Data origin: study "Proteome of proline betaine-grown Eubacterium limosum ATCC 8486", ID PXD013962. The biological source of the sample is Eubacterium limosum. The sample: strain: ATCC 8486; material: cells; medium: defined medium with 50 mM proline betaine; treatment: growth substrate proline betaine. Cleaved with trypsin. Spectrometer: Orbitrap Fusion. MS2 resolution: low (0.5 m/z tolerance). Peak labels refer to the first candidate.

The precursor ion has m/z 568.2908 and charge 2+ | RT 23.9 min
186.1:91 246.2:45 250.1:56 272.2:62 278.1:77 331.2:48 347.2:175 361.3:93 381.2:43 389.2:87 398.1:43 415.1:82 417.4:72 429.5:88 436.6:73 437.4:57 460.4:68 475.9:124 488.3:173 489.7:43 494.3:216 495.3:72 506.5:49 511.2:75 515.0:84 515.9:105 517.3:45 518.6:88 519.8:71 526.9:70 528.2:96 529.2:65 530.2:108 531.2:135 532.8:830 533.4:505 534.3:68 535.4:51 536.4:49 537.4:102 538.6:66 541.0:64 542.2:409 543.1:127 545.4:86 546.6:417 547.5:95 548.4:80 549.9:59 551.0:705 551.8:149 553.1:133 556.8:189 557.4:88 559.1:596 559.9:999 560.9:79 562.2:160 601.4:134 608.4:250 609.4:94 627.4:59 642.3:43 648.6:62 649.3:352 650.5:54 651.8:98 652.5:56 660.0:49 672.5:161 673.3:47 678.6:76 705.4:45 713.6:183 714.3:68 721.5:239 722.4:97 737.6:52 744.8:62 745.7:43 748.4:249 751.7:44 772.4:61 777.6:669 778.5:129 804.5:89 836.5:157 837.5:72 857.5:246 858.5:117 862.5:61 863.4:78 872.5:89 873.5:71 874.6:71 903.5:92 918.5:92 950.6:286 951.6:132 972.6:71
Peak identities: b2 = 186.1, y2 = 246.2, a3 = 272.2, y3 = 347.2, y6^2 = 361.3, b4-NH3 = 398.1, b4 = 415.1, y8^2 = 475.9, y4 = 494.3, y4 M+1 = 495.3, b5-NH3 = 511.2, b5 = 528.2, y9^2 = 532.8, p-H2O^2 = 559.1, y5 = 608.4, y5 M+1 = 609.4, b6 = 642.3, y6 = 721.5, y6 M+1 = 722.4, b7-NH3 = 772.4, y7 = 836.5, y7 M+1 = 837.5, b8-H2O = 872.5, y8 = 950.6, y8 M+1 = 951.6
Putative IDs:
1. ANNDLNFTVK	high
Modified residues: none
Formula: C49H78N14O17
Monoisotopic mass: 1134.5669 Da
Precursor error: +0.1 ppm
Intensity explained: 29%
From protein: ABC transporter ATP-binding protein (B2M23_02335, A0AAC9QRN3)
Position in protein: 16-25